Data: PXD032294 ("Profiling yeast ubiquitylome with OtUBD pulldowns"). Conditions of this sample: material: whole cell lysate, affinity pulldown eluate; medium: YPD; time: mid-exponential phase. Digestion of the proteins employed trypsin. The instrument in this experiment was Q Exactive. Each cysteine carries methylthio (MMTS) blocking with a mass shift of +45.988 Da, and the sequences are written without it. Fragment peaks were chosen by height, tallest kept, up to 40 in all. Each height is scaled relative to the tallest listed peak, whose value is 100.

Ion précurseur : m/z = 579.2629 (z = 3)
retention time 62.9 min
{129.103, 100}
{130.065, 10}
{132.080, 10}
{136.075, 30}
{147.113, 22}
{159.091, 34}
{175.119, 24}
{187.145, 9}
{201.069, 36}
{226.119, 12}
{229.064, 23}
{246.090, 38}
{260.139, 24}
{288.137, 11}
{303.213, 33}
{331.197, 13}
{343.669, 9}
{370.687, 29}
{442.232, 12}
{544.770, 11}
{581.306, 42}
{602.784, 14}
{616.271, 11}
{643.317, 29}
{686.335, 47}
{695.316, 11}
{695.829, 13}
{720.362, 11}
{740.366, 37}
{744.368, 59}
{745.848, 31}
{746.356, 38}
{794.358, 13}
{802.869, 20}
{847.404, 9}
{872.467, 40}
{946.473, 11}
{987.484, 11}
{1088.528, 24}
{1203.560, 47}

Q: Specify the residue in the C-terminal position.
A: K = lysine.

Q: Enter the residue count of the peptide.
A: 13 residues long.

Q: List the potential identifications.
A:
  MNTWDTDKYYDRK (99%)

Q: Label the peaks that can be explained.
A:
ion	m/z
y1	147.113
y2	303.213
y4	581.306
y5	744.368
y6	872.467
y7	987.484
y8	1088.528
y8^2	544.770
y9	1203.560
y10^2	695.316
y11^2	745.848
y12^2	802.869
b2	246.090
y1-H2O	129.103
y12-NH3^2	794.358
b2-NH3	229.064
Y immonium	136.075
W immonium	159.091
y11^2 M+1	746.356

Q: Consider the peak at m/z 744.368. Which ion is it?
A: Ion: y5. m/z: 744.368. Corresponds to the last 5 residues (YYDRK), charge 1+.

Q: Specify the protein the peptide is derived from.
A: Transposon Ty1-GR2 Gag-Pol polyprotein (TY1B-GR2, Q12269), residues 1264 to 1276; the same sequence is also encoded elsewhere (other genes: 9).